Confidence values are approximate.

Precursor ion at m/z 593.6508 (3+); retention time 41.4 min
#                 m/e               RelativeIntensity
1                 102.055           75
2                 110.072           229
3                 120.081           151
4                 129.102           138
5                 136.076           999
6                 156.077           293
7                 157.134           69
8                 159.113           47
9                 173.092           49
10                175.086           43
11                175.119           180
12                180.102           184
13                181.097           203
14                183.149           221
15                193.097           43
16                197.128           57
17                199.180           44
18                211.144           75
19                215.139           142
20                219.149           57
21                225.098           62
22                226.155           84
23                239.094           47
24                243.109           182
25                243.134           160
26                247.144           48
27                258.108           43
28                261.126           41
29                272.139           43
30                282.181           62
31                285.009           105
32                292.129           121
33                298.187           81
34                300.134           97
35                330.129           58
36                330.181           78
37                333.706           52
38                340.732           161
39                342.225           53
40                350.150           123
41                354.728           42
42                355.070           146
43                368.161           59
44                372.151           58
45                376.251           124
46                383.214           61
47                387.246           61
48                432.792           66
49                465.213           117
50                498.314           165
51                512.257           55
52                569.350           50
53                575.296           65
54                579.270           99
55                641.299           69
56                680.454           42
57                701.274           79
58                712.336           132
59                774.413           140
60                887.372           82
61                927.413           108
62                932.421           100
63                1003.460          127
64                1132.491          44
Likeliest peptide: RNVKPIALSVDDVESH [confident, 99%]
Mods: none | Precursor mass error: -0.9 ppm | Explained intensity: 20% | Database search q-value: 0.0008 | Measured neutral mass: 1777.931 Da | Order not fixed by the main ion series: R1-K4, A7-L8, S9-V10, D11-V13
Ion assignments: y1 (156.077) | y2 (243.109) | y3 (372.151) | y6 (701.274) | y8 (887.372) | b4 (498.314) | b5^2 (298.187) | b6^2 (354.728) | y2-H2O (225.098) | a3 (342.225) | imm(E) (102.055) | imm(H) (110.072)

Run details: The origin of the sample is Synechococcus elongatus PCC 7942 = FACHB-805. Conditions of this sample: strain: PCC 7942; material: isolated thylakoid membranes; genotype: wild type; medium: BG11; treatment: growth light (40 µmol photons m-2 s-1); time: 14 days. The peptides come from proteins digested with trypsin. What were the spectra measured on? Q Exactive.